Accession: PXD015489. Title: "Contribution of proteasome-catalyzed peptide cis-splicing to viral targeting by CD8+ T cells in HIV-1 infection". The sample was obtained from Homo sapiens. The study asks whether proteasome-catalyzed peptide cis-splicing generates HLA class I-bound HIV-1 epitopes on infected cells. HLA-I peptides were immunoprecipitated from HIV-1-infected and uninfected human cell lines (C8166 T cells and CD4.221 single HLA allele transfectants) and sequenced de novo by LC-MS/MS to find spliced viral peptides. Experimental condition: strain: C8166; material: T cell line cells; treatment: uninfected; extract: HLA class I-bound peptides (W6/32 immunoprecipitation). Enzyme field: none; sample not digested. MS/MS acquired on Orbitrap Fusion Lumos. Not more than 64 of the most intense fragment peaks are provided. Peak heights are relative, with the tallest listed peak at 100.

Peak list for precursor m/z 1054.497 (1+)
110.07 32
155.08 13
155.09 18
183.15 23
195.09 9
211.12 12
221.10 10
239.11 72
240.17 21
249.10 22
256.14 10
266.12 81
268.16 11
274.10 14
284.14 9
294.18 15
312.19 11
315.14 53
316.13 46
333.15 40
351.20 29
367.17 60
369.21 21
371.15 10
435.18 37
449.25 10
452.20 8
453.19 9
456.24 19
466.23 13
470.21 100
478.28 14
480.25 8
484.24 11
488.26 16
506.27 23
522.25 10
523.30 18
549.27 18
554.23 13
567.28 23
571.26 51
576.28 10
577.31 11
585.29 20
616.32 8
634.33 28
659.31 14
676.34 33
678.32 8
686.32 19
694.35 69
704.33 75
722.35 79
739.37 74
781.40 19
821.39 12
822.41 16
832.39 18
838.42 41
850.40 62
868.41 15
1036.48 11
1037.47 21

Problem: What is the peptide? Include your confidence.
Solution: SEGPITHQW
Confidence in the match: high, 99%
Also possible: none found

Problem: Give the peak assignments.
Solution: y2 = 333.15, y3 = 470.21, y4 = 571.26, y6 = 781.40, y7 = 838.42, b3 = 274.10, b4 = 371.15, b5 = 484.24, b6 = 585.29, b7 = 722.35, b8 = 850.40, y2-H2O = 315.14, y3-H2O = 452.20, y4-NH3 = 554.23, y7-NH3 = 821.39, b5-H2O = 466.23, b6-H2O = 567.28, b7-H2O = 704.33, b8-H2O = 832.39, a5 = 456.24, a7 = 694.35, a8 = 822.41, parent-H2O = 1036.48, parent-NH3 = 1037.47, internal-GPI = 268.16, internal-PIT-H2O = 294.18, internal-PIT = 312.19, internal-THQ = 367.17, internal-GPIT = 369.21, internal-PITH = 449.25, internal-PITHQ = 577.31, immonium H = 110.07

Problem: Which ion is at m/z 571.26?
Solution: m/z 571.26: y4, the last 4 residues (THQW), charge 1+.

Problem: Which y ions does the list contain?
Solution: y2, y3, y4, y6 and y7.

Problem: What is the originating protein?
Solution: Integrin alpha-L (ITGAL, P20701), residues 980 to 988.